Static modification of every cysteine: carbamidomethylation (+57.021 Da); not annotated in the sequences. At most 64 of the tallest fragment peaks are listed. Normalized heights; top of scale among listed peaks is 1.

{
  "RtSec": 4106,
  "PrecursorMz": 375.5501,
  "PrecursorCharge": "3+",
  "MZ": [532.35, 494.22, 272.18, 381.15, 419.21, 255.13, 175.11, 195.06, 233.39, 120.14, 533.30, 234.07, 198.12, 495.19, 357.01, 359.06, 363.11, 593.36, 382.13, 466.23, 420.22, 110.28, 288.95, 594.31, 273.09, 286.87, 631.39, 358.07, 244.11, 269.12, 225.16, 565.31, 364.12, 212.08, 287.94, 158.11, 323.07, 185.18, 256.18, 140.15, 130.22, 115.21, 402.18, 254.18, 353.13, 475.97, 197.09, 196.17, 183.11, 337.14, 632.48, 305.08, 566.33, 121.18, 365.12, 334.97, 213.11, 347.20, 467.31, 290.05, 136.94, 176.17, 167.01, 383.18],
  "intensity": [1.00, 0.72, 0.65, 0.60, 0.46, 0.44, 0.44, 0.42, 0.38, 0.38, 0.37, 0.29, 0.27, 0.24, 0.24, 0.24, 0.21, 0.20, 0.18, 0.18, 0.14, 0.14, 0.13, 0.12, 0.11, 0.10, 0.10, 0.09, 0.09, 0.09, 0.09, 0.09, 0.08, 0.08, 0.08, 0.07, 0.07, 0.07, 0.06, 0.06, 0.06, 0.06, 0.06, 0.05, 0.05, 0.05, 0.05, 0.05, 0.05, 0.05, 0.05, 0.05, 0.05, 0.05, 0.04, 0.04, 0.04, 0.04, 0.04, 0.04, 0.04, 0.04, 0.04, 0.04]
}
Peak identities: 175.11: y1, 272.18: y2, 419.21: y3, 532.35: y4, 631.39: y5, 195.06: b2, 381.15: b3, 593.36: b5, 158.11: y1-NH3, 254.18: y2-H2O, 255.13: y2-NH3, 402.18: y3-NH3, 363.11: b3-H2O, 353.13: a3, 466.23: y7++ or a4, 494.22: b4 or y8++, 120.14: imm(F), 382.13: b3 13C, 420.22: y3 13C, 533.30: y4 13C, 632.48: y5 13C
Likeliest peptide: HGWLVLFPR
Estimated confidence: 0.99
Formula: C56H81N15O10 | Theoretical neutral mass: 1123.6291 Da | Precursor mass error: -0.5 ppm | Intensity explained: 62% | Cleavages seen: 7 of 8 | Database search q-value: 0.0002 | Stretches of unproven order: H1-G2

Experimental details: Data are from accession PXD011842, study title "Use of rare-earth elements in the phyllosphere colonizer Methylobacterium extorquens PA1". The sample is from Methylorubrum extorquens PA1. Recorded for this sample: strain: PA1; material: bacterial cells; setting: in planta (Arabidopsis thaliana phyllosphere). Enzyme: trypsin. Which instrument and fragmentation? Orbitrap Fusion and HCD. Fragments were measured at unit resolution, so match them within 0.5 m/z.